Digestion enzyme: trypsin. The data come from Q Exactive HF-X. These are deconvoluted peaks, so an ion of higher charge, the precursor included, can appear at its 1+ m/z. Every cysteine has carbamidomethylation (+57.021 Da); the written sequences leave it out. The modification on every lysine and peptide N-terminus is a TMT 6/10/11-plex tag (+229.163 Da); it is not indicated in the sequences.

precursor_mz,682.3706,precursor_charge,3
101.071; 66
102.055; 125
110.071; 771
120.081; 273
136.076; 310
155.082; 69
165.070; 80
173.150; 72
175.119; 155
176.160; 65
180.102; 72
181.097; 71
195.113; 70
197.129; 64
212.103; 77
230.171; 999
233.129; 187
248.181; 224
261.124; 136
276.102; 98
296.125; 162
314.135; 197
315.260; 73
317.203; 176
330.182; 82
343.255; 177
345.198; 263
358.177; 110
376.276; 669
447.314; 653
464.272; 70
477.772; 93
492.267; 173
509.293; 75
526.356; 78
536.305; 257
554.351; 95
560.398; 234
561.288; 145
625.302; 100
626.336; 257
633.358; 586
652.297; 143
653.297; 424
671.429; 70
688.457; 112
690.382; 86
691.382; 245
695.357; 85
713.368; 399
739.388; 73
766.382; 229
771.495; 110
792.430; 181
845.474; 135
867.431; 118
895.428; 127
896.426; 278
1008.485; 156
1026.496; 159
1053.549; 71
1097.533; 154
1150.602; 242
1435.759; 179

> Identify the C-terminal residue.
Residue: lysine (K).

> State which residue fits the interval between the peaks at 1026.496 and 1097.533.
Observed difference: 71.037. Matching residue: alanine (A). Residue mass: 71.037.

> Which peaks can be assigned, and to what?
y1 +K (376.276); y2 +A (447.314); y3 +L (560.398); y4 +Q (688.457); b1 +S (317.203); b4 +PPD (626.336); b5 +S (713.368); b8 +PTD (1026.496); b9 +A (1097.533); y4-NH3 (671.429); y5-CH4SO (771.495); b5-H2O (695.357); b8-H2O (1008.485); internal-PTD-H2O (296.125); internal-PTD (314.135); immonium Q (101.071); whole tag (230.171)

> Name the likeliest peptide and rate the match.
1) SPPDSPTDALM(+15.99)QLAK: 0.99